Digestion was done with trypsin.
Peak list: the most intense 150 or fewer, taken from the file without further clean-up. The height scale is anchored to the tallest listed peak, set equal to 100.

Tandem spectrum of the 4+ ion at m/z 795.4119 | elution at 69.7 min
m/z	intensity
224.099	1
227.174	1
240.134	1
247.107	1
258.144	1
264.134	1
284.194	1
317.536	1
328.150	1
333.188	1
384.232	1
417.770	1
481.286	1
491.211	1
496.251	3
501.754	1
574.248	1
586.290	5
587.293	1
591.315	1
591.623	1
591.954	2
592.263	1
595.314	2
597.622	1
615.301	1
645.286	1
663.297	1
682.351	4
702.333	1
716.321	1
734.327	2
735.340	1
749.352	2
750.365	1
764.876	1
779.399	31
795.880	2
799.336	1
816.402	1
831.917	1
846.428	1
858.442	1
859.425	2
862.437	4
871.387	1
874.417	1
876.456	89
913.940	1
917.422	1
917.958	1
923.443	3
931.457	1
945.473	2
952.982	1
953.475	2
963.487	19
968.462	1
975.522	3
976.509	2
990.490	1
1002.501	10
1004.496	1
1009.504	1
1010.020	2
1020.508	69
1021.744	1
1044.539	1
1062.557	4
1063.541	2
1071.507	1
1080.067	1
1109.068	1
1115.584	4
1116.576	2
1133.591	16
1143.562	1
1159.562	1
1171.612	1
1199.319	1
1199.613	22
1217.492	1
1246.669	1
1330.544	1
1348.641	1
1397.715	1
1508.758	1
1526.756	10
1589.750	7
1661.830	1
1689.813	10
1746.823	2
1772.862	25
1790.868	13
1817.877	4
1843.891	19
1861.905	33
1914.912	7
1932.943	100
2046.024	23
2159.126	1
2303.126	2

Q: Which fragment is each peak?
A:
ion	m/z
b17	1932.943
y8	876.456
y10	1020.508
b16	1861.905
y7	779.399
b15-18	1772.862
b18	2046.024
b10	1199.613
b16-18	1843.891
y9	963.487
y11	1133.591
b15	1790.868
b13	1526.756
b14	1689.813
y10-18	1002.501
b5	586.290
y6	682.351
y11-18	1115.584
b7	862.437
b9	1062.557
y4	496.251
b8	975.522
b6	749.352
y8-17	859.425
y9-18	945.473
y5	595.314
b16^2+	931.457
y10-18^2+	501.754
b13-18	1508.758
b12	1397.715
b9-18	1044.539
a14	1661.830
b19	2159.126
y12	1246.669
int PTEY	491.211
a10	1171.612
int PTE	328.150
y3	333.188
int LGS	258.144
b21-17^2+	1143.562
int PTEYT	592.263
y8-18	858.442
b15^3+	597.622
int PTEYTA	663.297
int IL	227.174
int LGS-18	240.134
int ILG	284.194
b5 isotope	587.293
b3	384.232
b19^2+	1080.067

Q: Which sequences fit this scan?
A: RQVSDYILSHPTEYTAAILGSPPSVYASR, 99%

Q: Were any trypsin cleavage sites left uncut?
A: Cleavage was missed after R1, for a total of 1.

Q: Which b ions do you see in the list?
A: b3, b5, b6, b7, b8, b9, b10, b12, b13, b14, b15, b16, b17, b18 and b19.